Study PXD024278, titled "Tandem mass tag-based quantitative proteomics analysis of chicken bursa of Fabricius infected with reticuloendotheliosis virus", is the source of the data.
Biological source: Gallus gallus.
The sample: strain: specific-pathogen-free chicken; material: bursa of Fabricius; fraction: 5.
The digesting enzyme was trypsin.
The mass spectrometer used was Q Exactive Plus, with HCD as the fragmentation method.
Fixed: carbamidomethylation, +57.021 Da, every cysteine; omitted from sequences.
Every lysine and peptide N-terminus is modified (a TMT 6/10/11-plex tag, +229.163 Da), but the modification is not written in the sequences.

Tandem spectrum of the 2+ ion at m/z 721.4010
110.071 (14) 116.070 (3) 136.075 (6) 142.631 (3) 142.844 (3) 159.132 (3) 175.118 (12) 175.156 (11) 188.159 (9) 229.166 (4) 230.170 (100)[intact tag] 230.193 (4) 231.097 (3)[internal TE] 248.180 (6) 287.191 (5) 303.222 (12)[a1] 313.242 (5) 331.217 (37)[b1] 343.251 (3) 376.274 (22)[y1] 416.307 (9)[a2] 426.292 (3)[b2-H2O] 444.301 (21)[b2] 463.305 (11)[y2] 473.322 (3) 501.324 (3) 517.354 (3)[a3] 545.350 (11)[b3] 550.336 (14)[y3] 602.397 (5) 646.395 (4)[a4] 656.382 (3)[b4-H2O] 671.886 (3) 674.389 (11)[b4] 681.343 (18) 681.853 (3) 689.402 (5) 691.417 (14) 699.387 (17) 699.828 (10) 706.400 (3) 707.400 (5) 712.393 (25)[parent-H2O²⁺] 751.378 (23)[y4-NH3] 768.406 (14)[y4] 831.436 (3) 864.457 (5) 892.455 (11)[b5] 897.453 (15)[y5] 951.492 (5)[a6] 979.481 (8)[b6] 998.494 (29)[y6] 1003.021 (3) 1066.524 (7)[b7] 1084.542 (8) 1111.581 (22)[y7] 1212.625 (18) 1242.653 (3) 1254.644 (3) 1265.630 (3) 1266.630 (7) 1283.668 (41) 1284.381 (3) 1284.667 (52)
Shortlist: {"TLTEW[Dioxidation]SSK": "90%"}
Chemical formula: C58[13C]8H106N12[15N]2O21 | Theoretical neutral mass: 1440.7866 Da | Explained intensity: 56% | Backbone bonds with an ion: 7 of 7 | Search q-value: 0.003 | Measured neutral mass: 1440.787 Da | Order not shown by the fragments: none